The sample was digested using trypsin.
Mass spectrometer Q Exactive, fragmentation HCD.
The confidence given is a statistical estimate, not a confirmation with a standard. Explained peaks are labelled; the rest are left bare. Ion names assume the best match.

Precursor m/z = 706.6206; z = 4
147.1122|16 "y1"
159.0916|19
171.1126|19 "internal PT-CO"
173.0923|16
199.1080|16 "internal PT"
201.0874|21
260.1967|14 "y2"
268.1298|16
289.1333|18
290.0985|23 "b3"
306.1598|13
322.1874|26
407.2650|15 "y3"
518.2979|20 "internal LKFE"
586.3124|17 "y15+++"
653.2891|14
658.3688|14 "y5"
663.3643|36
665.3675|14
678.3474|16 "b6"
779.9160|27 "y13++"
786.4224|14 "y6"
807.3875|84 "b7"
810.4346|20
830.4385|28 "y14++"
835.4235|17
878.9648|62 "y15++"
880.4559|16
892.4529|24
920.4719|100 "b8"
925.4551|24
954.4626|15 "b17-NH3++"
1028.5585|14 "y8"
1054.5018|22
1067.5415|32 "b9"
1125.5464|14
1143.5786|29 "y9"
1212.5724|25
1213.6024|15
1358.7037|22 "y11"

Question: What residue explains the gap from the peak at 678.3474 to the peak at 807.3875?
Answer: The peaks are 129.0401 apart, matching glutamate (E) with residue mass 129.0426.

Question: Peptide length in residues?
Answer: 24 amino acid residues.

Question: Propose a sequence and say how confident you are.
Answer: SSDLKFEIFPTSISKDELQNHFIK, very strong, 99%
Apparently also in the isolation window: AESAEDFPMLFR, 2+, precursor 706.83. Ions: 201.0874 [b2], 322.1874 [y2], 663.3643 [y5], 810.4346 [y6], 925.4551 [y7], 1054.5018 [y8], 1125.5464 [y9], 1212.5724 [y10]